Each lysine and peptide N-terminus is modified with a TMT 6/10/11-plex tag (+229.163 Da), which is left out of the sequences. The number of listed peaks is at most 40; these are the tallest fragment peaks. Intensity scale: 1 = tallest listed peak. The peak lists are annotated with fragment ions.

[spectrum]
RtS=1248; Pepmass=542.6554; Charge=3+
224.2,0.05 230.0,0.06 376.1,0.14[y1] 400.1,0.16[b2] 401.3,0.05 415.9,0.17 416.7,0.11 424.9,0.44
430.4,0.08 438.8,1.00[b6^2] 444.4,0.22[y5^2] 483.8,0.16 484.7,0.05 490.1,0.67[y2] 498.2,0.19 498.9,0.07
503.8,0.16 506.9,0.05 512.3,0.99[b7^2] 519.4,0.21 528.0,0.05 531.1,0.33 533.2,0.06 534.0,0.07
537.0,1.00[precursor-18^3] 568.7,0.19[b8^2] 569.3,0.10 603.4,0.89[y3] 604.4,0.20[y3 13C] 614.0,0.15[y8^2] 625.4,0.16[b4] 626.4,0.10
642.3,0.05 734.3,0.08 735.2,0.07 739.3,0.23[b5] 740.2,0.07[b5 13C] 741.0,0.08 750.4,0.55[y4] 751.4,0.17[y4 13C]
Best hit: AVPQNHFLNK [very strong, 99%]
Mods: only the fixed ones | Formula: C69[13C]8H122N18[15N]2O18 | Calculated monoisotopic mass: 1624.9455 Da | Precursor error: -0.7 ppm | Bond coverage: 7 of 9 | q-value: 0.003 | Species: Homo sapiens | Neutral mass: 1624.944 Da | Order taken from the database: A1-V2, P3-Q4

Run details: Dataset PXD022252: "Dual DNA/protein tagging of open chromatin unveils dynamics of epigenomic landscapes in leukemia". The sample under study is from Homo sapiens. Sample details: material: nuclear lysate; extract: streptavidin enrichment of biotin-tagged chromatin proteins. The proteins underwent trypsin digestion. Fragment spectra were generated by CID and measured on LTQ Orbitrap. Low-resolution MS/MS; allow 0.5 m/z on fragment masses.